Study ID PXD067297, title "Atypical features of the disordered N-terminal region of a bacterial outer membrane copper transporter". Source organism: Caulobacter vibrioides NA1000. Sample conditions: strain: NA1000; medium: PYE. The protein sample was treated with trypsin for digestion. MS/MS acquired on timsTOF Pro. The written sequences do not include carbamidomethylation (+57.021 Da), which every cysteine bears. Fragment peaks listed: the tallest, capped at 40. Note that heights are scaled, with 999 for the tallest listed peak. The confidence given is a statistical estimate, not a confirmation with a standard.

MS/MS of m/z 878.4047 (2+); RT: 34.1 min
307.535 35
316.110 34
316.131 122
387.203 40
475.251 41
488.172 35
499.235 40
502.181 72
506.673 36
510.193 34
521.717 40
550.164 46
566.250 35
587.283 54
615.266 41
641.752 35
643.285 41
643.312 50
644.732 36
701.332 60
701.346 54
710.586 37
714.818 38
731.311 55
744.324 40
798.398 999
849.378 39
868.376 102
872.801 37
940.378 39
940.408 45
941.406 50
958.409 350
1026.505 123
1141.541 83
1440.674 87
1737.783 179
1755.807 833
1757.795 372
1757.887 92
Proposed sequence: WEGELDDIPPEGEAAK
Probability correct: 0.45
Not ruled out: WEGELDDLPPEGEAAK (prob. 0.45)
Labelled peaks, taking the likeliest candidate: 798.398 [y(8)+], 1755.807 [parent+], 958.409 [b(8)+], 1026.505 [y(10)+], 316.131 [b(2)+], 1440.674 [y(14)+], 1141.541 [y(11)+], 587.283 [a(5)+], 701.346 [y(7)+], 941.406 [b(8)-H2O+ 13C], 940.408 [b(8)-H2O+], 475.251 [y(5)+], 615.266 [b(5)+]